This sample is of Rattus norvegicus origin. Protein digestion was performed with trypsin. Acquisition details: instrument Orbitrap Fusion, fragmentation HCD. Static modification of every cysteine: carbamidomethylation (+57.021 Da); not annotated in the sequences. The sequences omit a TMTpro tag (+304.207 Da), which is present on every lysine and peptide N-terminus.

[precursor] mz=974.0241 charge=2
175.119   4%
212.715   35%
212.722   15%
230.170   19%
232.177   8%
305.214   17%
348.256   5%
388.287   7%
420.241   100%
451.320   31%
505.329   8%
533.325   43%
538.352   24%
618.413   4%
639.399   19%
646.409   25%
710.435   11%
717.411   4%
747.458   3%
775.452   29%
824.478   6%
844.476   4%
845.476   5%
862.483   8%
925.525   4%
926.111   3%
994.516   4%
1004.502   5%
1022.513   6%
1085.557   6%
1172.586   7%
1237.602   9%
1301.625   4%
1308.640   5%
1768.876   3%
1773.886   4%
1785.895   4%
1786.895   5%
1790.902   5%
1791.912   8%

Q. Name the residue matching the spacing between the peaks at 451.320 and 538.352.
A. A difference of 87.032 is observed; it matches serine (S), residue mass 87.032.

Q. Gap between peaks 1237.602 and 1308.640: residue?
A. The match is alanine (A): gap 71.038, residue mass 71.037.

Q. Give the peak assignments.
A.
451.320 → y1
538.352 → y2
639.399 → y3
710.435 → y4
824.478 → y5
925.525 → y6
1085.557 → y7
1172.586 → y8
1301.625 → y9
420.241 → b1
533.325 → b2
646.409 → b3
775.452 → b4
862.483 → b5
1022.513 → b6
1237.602 → b8
1308.640 → b9
844.476 → b5-H2O
1004.502 → b6-H2O
505.329 → a2
618.413 → a3
747.458 → a4
994.516 → a6
305.214 → cleaved tag

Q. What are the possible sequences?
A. DILESCTNATSK
Posterior probability: 0.99

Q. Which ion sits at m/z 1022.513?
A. m/z 1022.513 corresponds to b6, i.e. the first 6 residues (DILESC), charge 1+.